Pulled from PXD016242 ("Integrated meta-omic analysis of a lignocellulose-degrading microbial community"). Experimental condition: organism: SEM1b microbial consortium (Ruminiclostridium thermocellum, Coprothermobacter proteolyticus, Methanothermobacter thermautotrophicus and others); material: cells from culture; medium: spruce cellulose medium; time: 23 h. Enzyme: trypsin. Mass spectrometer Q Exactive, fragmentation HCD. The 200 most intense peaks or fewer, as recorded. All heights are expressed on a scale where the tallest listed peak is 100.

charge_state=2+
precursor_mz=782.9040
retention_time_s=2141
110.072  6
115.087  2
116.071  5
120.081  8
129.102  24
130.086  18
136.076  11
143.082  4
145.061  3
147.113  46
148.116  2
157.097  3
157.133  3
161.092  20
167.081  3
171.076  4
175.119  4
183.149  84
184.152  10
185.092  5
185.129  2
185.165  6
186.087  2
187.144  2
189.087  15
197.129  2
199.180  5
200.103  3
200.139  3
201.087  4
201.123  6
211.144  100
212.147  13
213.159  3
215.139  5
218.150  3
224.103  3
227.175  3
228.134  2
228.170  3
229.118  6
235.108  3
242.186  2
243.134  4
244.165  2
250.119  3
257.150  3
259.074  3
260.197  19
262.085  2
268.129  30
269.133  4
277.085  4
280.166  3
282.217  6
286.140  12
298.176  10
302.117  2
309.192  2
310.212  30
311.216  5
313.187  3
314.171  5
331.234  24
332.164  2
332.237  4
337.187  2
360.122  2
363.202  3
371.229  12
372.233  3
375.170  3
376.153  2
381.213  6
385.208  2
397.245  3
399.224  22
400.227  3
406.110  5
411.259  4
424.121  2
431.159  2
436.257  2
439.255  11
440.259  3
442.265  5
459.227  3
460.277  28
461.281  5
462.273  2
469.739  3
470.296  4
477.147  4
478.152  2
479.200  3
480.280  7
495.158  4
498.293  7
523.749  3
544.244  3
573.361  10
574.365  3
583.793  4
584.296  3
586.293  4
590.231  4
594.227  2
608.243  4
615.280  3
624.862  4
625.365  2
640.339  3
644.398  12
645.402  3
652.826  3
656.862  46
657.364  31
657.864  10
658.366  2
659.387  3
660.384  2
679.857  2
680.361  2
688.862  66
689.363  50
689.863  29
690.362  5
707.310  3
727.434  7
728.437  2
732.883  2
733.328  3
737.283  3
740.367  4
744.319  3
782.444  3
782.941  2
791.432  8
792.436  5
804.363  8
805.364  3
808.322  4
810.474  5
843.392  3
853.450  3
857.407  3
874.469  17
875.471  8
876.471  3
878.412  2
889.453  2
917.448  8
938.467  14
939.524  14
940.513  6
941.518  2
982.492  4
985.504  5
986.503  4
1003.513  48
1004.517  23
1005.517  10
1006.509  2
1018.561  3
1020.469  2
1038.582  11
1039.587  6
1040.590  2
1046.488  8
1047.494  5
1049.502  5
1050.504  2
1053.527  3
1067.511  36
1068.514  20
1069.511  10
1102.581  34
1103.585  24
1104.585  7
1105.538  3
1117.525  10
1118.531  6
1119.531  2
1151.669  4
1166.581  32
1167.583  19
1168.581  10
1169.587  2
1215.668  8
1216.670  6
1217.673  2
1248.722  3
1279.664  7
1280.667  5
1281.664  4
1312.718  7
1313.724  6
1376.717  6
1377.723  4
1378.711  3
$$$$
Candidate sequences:
1. TSPLVEM[+15.9949]M[+15.9949]AIEAIK (confidence 99%)
PTMs: oxidation on M7 and oxidation on M8 | Elemental formula: C67H117N15O23S2 | Precursor error: +3.0 ppm | Explained intensity: 65% | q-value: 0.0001 | Stretches of unproven order: T1-S2
Interpreted peaks:
| m/z | ion |
|---|---|
| 688.86 | y12^2+ |
| 689.36 | y12^2+ isotope |
| 1003.51 | y9-CH4SO |
| 656.86 | y12-CH4SO^2+ |
| 147.11 | y1 |
| 1067.51 | y9 |
| 1102.58 | y10-CH4SO |
| 1166.58 | y10 |
| 657.36 | y12-CH4SO^2+ isotope |
| 310.21 | internal PLV |
| 268.13 | b3-H2O |
| 689.86 | y12^2+ 2nd isotope |
| 460.28 | y4 |
| 1103.59 | y10-CH4SO isotope |
| 331.23 | y3 |
| 129.10 | y1-H2O |
| 1004.52 | y9-CH4SO isotope |
| 399.22 | b4 |
| 1068.51 | y9 isotope |
| 161.09 | a2 |
| 1167.58 | y10 isotope |
| 260.20 | y2 |
| 130.09 | y1-NH3 |
| 874.47 | y8-CH4SO |
| 189.09 | b2 |
| 938.47 | y8 |
| 644.40 | y6 |
| 286.14 | b3 |
| 371.23 | a4 |
| 439.26 | internal PLVE |
| 657.86 | y12-CH4SO^2+ 2nd isotope |
| 1005.52 | y9-CH4SO 2nd isotope |
| 298.18 | internal SPL |
| 1069.51 | y9 2nd isotope |
| 1168.58 | y10 2nd isotope |
| 573.36 | y5 |
| 1215.67 | y11-CH4SO |
| 875.47 | y8-CH4SO isotope |
| 791.43 | y7 |
| 1279.66 | y11 |
| 1104.59 | y10-CH4SO 2nd isotope |
| 480.28 | b5-H2O |
| 1312.72 | y12-CH4SO |
| 727.43 | y7-CH4SO |
| 498.29 | b5 |
| 381.21 | b4-H2O |
| 1313.72 | y12-CH4SO isotope |
| 1216.67 | y11-CH4SO isotope |
| 1376.72 | y12 |
| 690.36 | y12^2+ 3rd isotope |
| 1049.50 | y9-H2O |
| 314.17 | internal AIE |
| 1280.67 | y11 isotope |
| 792.44 | y7 isotope |
| 311.22 | internal PLV isotope |
| 461.28 | y4 isotope |
| 442.27 | y4-H2O |
| 406.11 | internal EM[+15.9949]M[+15.9949]-H2O |
| 269.13 | b3-H2O isotope |
| 171.08 | b2-H2O |
| 583.79 | y10^2+ |
| 1377.72 | y12 isotope |
| 470.30 | a5 |
| 586.29 | internal PLVEM[+15.9949] |
| 1281.66 | y11 2nd isotope |
| 495.16 | internal EM[+15.9949]M[+15.9949]A |
| 332.24 | y3 isotope |
| 280.17 | internal SPL-H2O |
| 584.30 | y10^2+ isotope |
| 733.33 | internal PLVEM[+15.9949]M[+15.9949] |
| 640.34 | y11^2+ |
| 397.25 | internal SPLV |
| 574.37 | y5 isotope |
| 876.47 | y8-CH4SO 2nd isotope |
| 645.40 | y6 isotope |
| 469.74 | y8^2+ |
| 440.26 | internal PLVE isotope |
| 479.20 | internal M[+15.9949]M[+15.9949]AI |
| 400.23 | b4 isotope |
| 857.41 | b8-CH4SO |
| 372.23 | a4 isotope |
| 679.86 | y12-H2O^2+ |
| 1217.67 | y11-CH4SO 2nd isotope |
| 242.19 | y2-H2O |
| 148.12 | y1 isotope |
| 376.15 | internal VEM[+15.9949] |
| 1169.59 | y10 3rd isotope |
| 728.44 | y7-CH4SO isotope |
| 424.12 | internal EM[+15.9949]M[+15.9949] |
| 658.37 | y12-CH4SO^2+ 3rd isotope |
| 680.36 | y12-H2O^2+ isotope |
| 332.16 | internal M[+15.9949]AI |
| 385.21 | internal AIEA |
| 1050.50 | y9-H2O isotope |